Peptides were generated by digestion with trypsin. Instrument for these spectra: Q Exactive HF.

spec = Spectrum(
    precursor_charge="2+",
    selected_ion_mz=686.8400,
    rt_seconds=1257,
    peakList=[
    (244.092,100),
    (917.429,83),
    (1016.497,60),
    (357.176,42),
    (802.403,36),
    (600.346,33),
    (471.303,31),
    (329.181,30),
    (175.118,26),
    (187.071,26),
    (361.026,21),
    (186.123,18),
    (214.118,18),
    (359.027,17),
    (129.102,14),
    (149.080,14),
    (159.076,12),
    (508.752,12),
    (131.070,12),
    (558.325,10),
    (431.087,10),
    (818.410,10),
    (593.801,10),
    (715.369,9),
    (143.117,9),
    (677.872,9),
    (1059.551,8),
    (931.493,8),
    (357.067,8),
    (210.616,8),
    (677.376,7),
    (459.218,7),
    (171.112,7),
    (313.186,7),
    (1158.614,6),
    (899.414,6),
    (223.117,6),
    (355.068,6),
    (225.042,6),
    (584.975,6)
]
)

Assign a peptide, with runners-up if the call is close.
DAGLVDSDEPAKR
Chance of being right: 99%

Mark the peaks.
244.092 [b3], 917.429 [y8], 1016.497 [y9], 357.176 [b4], 802.403 [y7], 600.346 [y5], 471.303 [y4], 329.181 [a4], 175.118 [y1], 187.071 [b2], 159.076 [a2], 508.752 [y9^2], 593.801 [y11^2], 715.369 [y6], 143.117 [int(GL-CO)], 459.218 [y8^2], 171.112 [int(GL)], 899.414 [y8-H2O]

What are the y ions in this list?
y1, y4, y5, y6, y7, y8, y9 and y11.